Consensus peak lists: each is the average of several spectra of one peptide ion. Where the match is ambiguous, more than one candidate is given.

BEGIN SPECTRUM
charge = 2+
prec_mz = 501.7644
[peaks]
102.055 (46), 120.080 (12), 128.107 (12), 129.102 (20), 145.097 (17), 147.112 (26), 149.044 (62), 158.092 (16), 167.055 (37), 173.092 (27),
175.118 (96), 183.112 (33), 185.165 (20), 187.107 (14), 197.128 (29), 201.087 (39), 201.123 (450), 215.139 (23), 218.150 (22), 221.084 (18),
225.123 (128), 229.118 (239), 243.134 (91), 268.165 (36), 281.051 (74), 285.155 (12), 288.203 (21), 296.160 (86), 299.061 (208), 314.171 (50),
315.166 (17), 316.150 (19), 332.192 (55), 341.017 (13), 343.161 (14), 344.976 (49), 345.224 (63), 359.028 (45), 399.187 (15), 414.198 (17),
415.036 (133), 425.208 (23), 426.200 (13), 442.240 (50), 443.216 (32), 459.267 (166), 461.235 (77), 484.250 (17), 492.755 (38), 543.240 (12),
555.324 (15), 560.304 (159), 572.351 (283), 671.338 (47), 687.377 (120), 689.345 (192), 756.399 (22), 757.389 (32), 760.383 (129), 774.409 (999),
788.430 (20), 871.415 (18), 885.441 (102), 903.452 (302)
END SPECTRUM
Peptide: VESDINGLR - 99%
Formula: C41H71N13O16
Theoretical neutral mass: 1001.5142 Da
Order not shown by the fragments: none
Explained peaks: E immonium (102.055), y1-NH3 (158.092), y1 (175.118), a2 (201.123), b2 (229.118), int ING (285.155), y2 (288.203), b3 (316.150), int DIN (343.161), y3 (345.224), y4-NH3 (442.240), y4 (459.267), parent-H2O²⁺ (492.755), y5-NH3 (555.324), y5 (572.351), y6 (687.377), y7-H2O (756.399), y7-NH3 (757.389), y7 (774.409), y8-H2O (885.441), y8 (903.452)

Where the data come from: The sample was obtained from Homo sapiens. Acquired with HCD fragmentation.